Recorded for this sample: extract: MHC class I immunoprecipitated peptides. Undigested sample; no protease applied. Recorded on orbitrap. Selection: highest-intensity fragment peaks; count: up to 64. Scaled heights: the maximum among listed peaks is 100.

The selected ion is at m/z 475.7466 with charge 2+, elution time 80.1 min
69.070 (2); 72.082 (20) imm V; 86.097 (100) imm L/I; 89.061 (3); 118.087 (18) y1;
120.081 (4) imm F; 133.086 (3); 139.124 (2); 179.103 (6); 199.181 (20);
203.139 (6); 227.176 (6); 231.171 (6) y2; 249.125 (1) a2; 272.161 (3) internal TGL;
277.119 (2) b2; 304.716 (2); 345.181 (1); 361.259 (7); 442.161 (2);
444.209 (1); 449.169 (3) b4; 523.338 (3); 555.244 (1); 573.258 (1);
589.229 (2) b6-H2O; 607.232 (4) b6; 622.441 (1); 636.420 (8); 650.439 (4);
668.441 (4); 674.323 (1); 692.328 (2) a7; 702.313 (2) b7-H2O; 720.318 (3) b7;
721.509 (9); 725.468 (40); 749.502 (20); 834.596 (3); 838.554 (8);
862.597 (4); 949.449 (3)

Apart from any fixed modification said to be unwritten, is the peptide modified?
No reportable modification.

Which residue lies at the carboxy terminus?
V = valine.

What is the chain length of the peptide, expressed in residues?
Number of residues: 9.

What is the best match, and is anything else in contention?
FEGDTGLIV (90%) / FTDDQLLV (5%)
Probable second peptide in the scan: LLGPRLVLA [z=2] - y2 at 203.139 | b2 at 227.176 | b6 at 650.439 | y7 at 725.468 | b7 at 749.502 | y8 at 838.554